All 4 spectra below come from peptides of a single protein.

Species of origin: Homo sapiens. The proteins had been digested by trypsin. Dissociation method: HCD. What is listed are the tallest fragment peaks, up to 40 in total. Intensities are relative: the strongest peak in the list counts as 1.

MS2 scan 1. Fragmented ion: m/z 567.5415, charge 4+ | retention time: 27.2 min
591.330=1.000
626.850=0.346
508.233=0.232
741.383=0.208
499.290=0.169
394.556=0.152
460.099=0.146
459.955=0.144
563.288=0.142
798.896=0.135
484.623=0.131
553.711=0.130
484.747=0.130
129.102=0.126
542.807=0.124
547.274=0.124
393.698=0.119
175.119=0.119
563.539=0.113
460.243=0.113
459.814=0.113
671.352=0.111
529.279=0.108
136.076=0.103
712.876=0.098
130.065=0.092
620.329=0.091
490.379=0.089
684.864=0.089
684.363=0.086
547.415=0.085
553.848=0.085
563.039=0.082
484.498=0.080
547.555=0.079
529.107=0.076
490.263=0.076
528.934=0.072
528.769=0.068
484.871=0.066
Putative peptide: RKWAEDGGDAPSPSKRPWAR (confidence 99%)
Identified fragments:
591.330=1.000 (y_10(2+))
626.850=0.346 (y_11(2+))
508.233=0.232 (b_9(2+))
741.383=0.208 (y_14(2+))
499.290=0.169 (y_8(2+))
394.556=0.152 (y_10(3+))
460.099=0.146 (n/a)
459.955=0.144 (n/a)
563.288=0.142 (parent-NH3(4+))
798.896=0.135 (y_15(2+))
484.623=0.131 (n/a)
553.711=0.130 (n/a)
484.747=0.130 (n/a)
129.102=0.126 (n/a)
542.807=0.124 (y_9(2+))
547.274=0.124 (n/a)
393.698=0.119 (b_6(2+))
175.119=0.119 (y_1)
563.539=0.113 (parent-NH3(4+) isotope)
460.243=0.113 (n/a)
459.814=0.113 (n/a)
671.352=0.111 (n/a)
529.279=0.108 (n/a)
136.076=0.103 (n/a)
712.876=0.098 (y_13(2+))
130.065=0.092 (n/a)
620.329=0.091 (n/a)
490.379=0.089 (n/a)
684.864=0.089 (y_12(2+) isotope)
684.363=0.086 (y_12(2+))
547.415=0.085 (n/a)
553.848=0.085 (n/a)
563.039=0.082 (parent-H2O(4+))
484.498=0.080 (n/a)
547.555=0.079 (n/a)
529.107=0.076 (n/a)
490.263=0.076 (n/a)
528.934=0.072 (n/a)
528.769=0.068 (n/a)
484.871=0.066 (n/a)

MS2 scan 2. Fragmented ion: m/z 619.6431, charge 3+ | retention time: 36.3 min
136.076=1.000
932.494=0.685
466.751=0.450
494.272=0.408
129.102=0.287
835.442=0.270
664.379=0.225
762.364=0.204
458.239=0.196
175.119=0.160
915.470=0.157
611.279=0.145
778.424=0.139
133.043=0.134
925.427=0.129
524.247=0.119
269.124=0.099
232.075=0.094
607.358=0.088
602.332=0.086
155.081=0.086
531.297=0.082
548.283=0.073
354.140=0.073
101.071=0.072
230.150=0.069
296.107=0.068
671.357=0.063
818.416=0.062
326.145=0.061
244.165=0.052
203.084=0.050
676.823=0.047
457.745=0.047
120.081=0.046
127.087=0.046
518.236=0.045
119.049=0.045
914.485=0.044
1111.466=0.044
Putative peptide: TKAMVAC[Carbamidomethyl]YPGNGLGYVR (confidence 99%)
Identified fragments:
136.076=1.000 (imm Y)
932.494=0.685 (y_9)
466.751=0.450 (y_9(2+))
494.272=0.408 (y_4)
129.102=0.287 (n/a)
835.442=0.270 (y_8)
664.379=0.225 (y_6)
762.364=0.204 (b_7)
458.239=0.196 (y_9-NH3(2+))
175.119=0.160 (y_1)
915.470=0.157 (y_9-NH3)
611.279=0.145 (n/a)
778.424=0.139 (y_7)
133.043=0.134 (imm C(cam))
925.427=0.129 (b_8)
524.247=0.119 (n/a)
269.124=0.099 (internal-PGN)
232.075=0.094 (internal-AC[Carbamidomethyl])
607.358=0.088 (y_5)
602.332=0.086 (b_6)
155.081=0.086 (internal-PG)
531.297=0.082 (b_5)
548.283=0.073 (y_10(2+))
354.140=0.073 (n/a)
101.071=0.072 (n/a)
230.150=0.069 (b_2)
296.107=0.068 (n/a)
671.357=0.063 (n/a)
818.416=0.062 (y_8-NH3)
326.145=0.061 (internal-PGNG)
244.165=0.052 (n/a)
203.084=0.050 (internal-AM)
676.823=0.047 (n/a)
457.745=0.047 (n/a)
120.081=0.046 (n/a)
127.087=0.046 (internal-PG-CO)
518.236=0.045 (n/a)
119.049=0.045 (n/a)
914.485=0.044 (n/a)
1111.466=0.044 (n/a)
Apparently also in the isolation window: QNQFYDTQVIKQENESGYER (4+), giving 518.236: b_4 | 524.247: y_4 | 611.279: y_5 | 1111.466: y_9

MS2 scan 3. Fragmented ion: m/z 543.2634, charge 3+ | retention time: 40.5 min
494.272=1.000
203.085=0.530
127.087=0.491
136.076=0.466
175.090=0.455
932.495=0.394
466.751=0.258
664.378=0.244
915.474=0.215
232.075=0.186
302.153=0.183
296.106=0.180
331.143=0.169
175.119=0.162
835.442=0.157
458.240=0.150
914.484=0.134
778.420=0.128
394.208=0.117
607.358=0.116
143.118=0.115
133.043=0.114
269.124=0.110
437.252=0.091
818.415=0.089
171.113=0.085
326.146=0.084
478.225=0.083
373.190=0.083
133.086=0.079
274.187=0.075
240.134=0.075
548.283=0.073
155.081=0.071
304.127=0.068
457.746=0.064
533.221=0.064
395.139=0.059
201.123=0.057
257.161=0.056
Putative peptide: AMVAC[Carbamidomethyl]YPGNGLGYVR (confidence 99%)
Identified fragments:
494.272=1.000 (y_4)
203.085=0.530 (b_2)
127.087=0.491 (internal-PG-CO)
136.076=0.466 (imm Y)
175.090=0.455 (a_2)
932.495=0.394 (y_9)
466.751=0.258 (y_9(2+))
664.378=0.244 (y_6)
915.474=0.215 (y_9-NH3)
232.075=0.186 (internal-AC[Carbamidomethyl])
302.153=0.183 (b_3)
296.106=0.180 (n/a)
331.143=0.169 (internal-VAC[Carbamidomethyl])
175.119=0.162 (y_1)
835.442=0.157 (y_8)
458.240=0.150 (y_9-NH3(2+))
914.484=0.134 (n/a)
778.420=0.128 (y_7)
394.208=0.117 (n/a)
607.358=0.116 (y_5)
143.118=0.115 (internal-VA-CO)
133.043=0.114 (imm C(cam))
269.124=0.110 (internal-PGN)
437.252=0.091 (y_3)
818.415=0.089 (y_8-NH3)
171.113=0.085 (internal-VA)
326.146=0.084 (internal-PGNG)
478.225=0.083 (n/a)
373.190=0.083 (b_4)
133.086=0.079 (n/a)
274.187=0.075 (y_2)
240.134=0.075 (n/a)
548.283=0.073 (y_10(2+))
155.081=0.071 (internal-PG)
304.127=0.068 (n/a)
457.746=0.064 (n/a)
533.221=0.064 (b_5)
395.139=0.059 (internal-AC[Carbamidomethyl]Y)
201.123=0.057 (n/a)
257.161=0.056 (y_2-NH3)

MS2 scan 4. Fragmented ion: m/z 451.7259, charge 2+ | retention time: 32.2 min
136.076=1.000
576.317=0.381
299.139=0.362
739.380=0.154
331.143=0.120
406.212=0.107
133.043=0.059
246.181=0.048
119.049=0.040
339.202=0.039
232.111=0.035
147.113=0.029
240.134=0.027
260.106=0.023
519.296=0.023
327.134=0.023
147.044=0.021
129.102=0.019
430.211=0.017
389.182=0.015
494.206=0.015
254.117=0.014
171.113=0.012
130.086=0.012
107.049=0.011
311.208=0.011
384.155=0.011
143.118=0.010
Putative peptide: YYGIC[Carbamidomethyl]VK (confidence 99%)
Identified fragments:
136.076=1.000 (imm Y)
576.317=0.381 (y_5)
299.139=0.362 (a_2)
739.380=0.154 (y_6)
331.143=0.120 (internal-GIC[Carbamidomethyl])
406.212=0.107 (y_3)
133.043=0.059 (imm C(cam))
246.181=0.048 (y_2)
119.049=0.040 (n/a)
339.202=0.039 (n/a)
232.111=0.035 (internal-C[Carbamidomethyl]V-CO)
147.113=0.029 (y_1)
240.134=0.027 (n/a)
260.106=0.023 (internal-C[Carbamidomethyl]V)
519.296=0.023 (y_4)
327.134=0.023 (b_2)
147.044=0.021 (n/a)
129.102=0.019 (y_1-H2O)
430.211=0.017 (internal-GIC[Carbamidomethyl]V)
389.182=0.015 (y_3-NH3)
494.206=0.015 (internal-YGIC[Carbamidomethyl])
254.117=0.014 (n/a)
171.113=0.012 (internal-GI)
130.086=0.012 (y_1-NH3)
107.049=0.011 (n/a)
311.208=0.011 (n/a)
384.155=0.011 (b_3)
143.118=0.010 (internal-GI-CO)

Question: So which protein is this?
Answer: Prolyl hydroxylase EGLN2 (EGLN2, Q96KS0).

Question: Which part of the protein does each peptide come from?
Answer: RKWAEDGGDAPSPSKRPWAR (119-138), YYGICVK (188-194), TKAMVACYPGNGLGYVR (280-296), AMVACYPGNGLGYVR (282-296).

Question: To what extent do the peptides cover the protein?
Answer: Together they cover 44 out of 407 residues (11%).